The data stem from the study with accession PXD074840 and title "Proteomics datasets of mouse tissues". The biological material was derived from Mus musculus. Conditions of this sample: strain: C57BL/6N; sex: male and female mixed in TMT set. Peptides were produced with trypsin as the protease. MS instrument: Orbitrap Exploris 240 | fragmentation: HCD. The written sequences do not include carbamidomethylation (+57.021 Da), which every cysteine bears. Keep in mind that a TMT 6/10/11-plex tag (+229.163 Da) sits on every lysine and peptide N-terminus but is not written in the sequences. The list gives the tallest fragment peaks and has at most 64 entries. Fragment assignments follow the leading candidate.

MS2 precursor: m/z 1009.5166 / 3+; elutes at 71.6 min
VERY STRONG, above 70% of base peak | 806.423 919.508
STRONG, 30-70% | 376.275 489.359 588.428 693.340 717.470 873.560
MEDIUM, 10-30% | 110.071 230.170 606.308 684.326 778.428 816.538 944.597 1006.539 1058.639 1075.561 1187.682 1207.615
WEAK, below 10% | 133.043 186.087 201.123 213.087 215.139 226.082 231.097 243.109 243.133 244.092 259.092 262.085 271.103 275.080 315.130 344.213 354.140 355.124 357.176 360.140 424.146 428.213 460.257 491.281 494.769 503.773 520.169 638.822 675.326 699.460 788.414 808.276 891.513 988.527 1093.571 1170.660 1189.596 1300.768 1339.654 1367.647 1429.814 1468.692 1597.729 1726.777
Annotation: 376.275 = y(1) +K, 489.359 = y(2) +L, 588.428 = y(3) +V, 717.470 = y(4) +E, 816.538 = y(5) +V, 873.560 = y(6) +G, 944.597 = y(7) +A, 1058.639 = y(8) +N, 1187.682 = y(9) +E, 1300.768 = y(10) +L, 1429.814 = y(11) +E, 344.213 = b(1) +N, 491.281 = b(2) +F, 606.308 = b(3) +D, 693.340 = b(4) +S, 806.423 = b(5) +L, 919.508 = b(6) +I, 1006.539 = b(7) +S, 1093.571 = b(8) +S, 1207.615 = b(9) +N, 1367.647 = b(10) +C, 1468.692 = b(11) +T, 1597.729 = b(12) +E, 1726.777 = b(13) +E, 699.460 = y(4)-H2O, 1170.660 = y(9)-NH3, 675.326 = b(4)-H2O, 788.414 = b(5)-H2O, 988.527 = b(7)-H2O, 1075.561 = b(8)-H2O, 1189.596 = b(9)-H2O, 778.428 = a(5), 891.513 = a(6), 1339.654 = a(10), 186.087 = internal-NA, 201.123 = internal-SL, 213.087 = internal-TE-H2O, 215.139 = internal-EL-CO, 226.082 = internal-EN-H2O, 231.097 = internal-TE, 243.109 = internal-NAG, 243.133 = internal-EL, 244.092 = internal-EN, 259.092 = internal-EE, 262.085 = internal-CT, 275.080 = internal-NC, 315.130 = internal-ENA, 357.176 = internal-LEN, 360.140 = internal-TEE, 428.213 = internal-LENA, 520.169 = internal-CTEE, 133.043 = C(cam) immonium, 230.170 = tag ion
Peptide call: NFDSLISSNCTEELENAGVEVLK
Confidence: 99%
Molecular formula: C124[13C]8H214N30[15N]2O46S; Calculated monoisotopic mass: 3025.5320 Da; Error: -1.3 ppm; Bonds covered: 22 of 22; Source protein: Glutathione reductase, mitochondrial (Gsr, P47791); Position in protein: 247-269; Taxon: Mus musculus; Stretches of unproven order: none